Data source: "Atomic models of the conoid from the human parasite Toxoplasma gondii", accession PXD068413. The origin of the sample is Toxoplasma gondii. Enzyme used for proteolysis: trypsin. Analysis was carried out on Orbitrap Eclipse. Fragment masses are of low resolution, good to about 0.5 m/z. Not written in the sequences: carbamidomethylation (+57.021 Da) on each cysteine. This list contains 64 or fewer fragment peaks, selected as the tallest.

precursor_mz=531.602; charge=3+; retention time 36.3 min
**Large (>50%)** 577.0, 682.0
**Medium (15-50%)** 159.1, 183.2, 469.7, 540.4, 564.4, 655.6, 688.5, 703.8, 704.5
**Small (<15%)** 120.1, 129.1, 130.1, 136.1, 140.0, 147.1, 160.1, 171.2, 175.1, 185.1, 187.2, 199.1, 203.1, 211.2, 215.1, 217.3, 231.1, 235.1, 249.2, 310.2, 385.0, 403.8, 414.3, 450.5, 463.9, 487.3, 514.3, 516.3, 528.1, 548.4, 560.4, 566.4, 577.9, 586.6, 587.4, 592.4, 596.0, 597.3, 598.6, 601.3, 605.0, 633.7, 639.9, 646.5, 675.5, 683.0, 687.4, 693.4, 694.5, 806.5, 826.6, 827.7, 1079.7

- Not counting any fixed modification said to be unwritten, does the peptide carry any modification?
  No, there is none to report.

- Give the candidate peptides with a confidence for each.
  SVPTEGTDIENFRK
How sure: secure

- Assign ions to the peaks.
  147.1,y1
450.5,y3
564.4,y4
693.4,y5
806.5,y6
1079.7,y9
540.4,y9(2+)
605.0,y10(2+)
655.6,y11(2+)
703.8,y12(2+)
469.7,y12(3+)
187.2,b2
514.3,b5
129.1,y1-H2O
675.5,y5-H2O
596.0,y10-H2O(2+)
159.1,a2
403.8,y10(3+) or y6(2+)
120.1,imm F